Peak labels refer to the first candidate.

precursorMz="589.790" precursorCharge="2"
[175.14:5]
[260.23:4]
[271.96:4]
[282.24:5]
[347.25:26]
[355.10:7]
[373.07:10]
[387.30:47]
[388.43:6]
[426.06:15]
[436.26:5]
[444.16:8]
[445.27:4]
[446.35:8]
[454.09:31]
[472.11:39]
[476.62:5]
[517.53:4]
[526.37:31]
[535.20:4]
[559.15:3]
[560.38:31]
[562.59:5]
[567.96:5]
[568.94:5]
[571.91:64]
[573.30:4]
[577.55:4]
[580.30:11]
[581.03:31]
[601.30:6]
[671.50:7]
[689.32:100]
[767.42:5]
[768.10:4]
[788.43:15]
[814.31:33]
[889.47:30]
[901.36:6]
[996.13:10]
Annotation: 260.23 (y2 +LK); 347.25 (y3 +S); 446.35 (y4 +V); 560.38 (y5 +N); 689.32 (y6 +E); 788.43 (y7 +V); 889.47 (y8 +T); 671.50 (y6-H2O); 436.26 (y8-H2O²⁺); 373.07 (b3-H2O); 472.11 (b4-H2O); 601.30 (b5-H2O); 814.31 (b7-H2O); 901.36 (b8-H2O); 581.03 (parent-H2O²⁺)
Best match: EC(cam)TVENVSLK
Probability: 99%
Close rivals: none close
Modified residues: carbamidomethylation on C2
Monoisotopic mass: 1177.5649 Da
Intensity explained: 54%
Backbone bonds with an ion: 7 of 9
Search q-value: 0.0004
Protein match: Inosine-5'-monophosphate dehydrogenase (guaB, A0A136WHR1)
Residues: 25-34
Measured neutral mass: 1177.565 Da
Order taken from the database: E1-C2, L9-K10

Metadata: The study covers Acetobacterium wieringae and Anaerotignum neopropionicum DSM 3847. Experimental condition: strain: Acetobacterium wieringae strain JM + Anaerotignum neopropionicum DSM 3847; material: cell pellet; treatment: carbon monoxide with 20 mM acetate; medium: basal medium with 1 mM formate, 0.1 g/L yeast extract, 20 mM acetate, CO/N2/CO2 (50:30:20) headspace; time: day 15; extract: SDS lysate, in-gel trypsin digest; fraction: gel slice 2. The protein sample was treated with trypsin for digestion. Tandem mass spectra were obtained on LTQ Orbitrap by means of CID fragmentation. Low-resolution MS/MS; allow 0.5 m/z on fragment masses.